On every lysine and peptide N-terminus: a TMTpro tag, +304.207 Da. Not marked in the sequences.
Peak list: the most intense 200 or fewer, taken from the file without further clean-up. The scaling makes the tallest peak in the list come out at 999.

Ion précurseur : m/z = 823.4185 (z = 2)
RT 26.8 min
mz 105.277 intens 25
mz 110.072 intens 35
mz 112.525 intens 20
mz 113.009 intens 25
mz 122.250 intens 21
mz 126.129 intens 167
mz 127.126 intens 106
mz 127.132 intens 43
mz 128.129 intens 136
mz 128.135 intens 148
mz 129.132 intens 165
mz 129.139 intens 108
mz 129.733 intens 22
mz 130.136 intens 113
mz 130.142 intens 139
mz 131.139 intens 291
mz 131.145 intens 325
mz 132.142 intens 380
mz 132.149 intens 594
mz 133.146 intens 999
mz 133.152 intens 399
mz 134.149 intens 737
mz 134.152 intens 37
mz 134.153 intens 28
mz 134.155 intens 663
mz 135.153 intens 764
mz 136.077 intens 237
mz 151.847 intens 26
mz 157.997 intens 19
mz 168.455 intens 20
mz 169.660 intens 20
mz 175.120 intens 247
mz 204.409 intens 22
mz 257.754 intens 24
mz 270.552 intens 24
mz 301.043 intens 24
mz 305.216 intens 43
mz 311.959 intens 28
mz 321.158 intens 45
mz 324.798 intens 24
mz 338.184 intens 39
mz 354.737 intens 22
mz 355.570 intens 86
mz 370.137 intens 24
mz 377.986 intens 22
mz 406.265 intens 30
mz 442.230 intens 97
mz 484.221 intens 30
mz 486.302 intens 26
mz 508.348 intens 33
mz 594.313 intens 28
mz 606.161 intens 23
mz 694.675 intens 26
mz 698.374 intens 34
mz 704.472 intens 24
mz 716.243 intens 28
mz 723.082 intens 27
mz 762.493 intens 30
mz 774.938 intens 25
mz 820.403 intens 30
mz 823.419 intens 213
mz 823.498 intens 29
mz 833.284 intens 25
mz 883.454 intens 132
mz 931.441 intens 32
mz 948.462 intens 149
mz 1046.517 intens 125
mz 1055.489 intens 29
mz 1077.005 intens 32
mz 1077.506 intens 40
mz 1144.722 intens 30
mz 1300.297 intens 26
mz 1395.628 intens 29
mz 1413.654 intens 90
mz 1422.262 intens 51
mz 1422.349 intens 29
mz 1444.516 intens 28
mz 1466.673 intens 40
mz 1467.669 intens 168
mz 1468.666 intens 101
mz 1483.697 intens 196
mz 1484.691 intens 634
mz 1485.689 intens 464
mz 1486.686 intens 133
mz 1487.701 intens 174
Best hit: TYEQGYVYYR, confident, 99%
Mods: only the fixed ones; Calculated monoisotopic mass: 1644.8109 Da; Explained intensity: 70%; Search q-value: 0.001; Organism: Mus musculus; Precursor neutral mass: 1644.822 Da; Stretches of unproven order: Y2-E3, V7-Y8
Fragment matches: 175.120 (y1), 338.184 (y2), 820.403 (y6), 948.462 (y7), 406.265 (b1), 698.374 (b3), 883.454 (b5), 1046.517 (b6), 321.158 (y2-NH3), 484.221 (y3-NH3), 931.441 (y7-NH3), 823.419 (p++), 136.077 (imm(Y)), 305.216 (tag ion), 126.129 (reporter ion), 127.126 (reporter ion), 127.132 (reporter ion), 128.129 (reporter ion), 128.135 (reporter ion), 129.132 (reporter ion), 129.139 (reporter ion), 130.136 (reporter ion), 130.142 (reporter ion), 131.139 (reporter ion), 131.145 (reporter ion), 132.142 (reporter ion), 132.149 (reporter ion), 133.146 (reporter ion), 133.152 (reporter ion), 134.149 (reporter ion), 134.152 (reporter ion), 134.153 (reporter ion), 134.155 (reporter ion), 135.153 (reporter ion)

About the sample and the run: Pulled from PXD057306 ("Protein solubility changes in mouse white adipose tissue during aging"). The sample derives from Mus musculus. Recorded for this sample: run type: fraction series; material: white adipose tissue; fraction: basic pH reverse phase fraction 26. Digestion protease: trypsin. Spectra were recorded on Q Exactive HF using HCD fragmentation.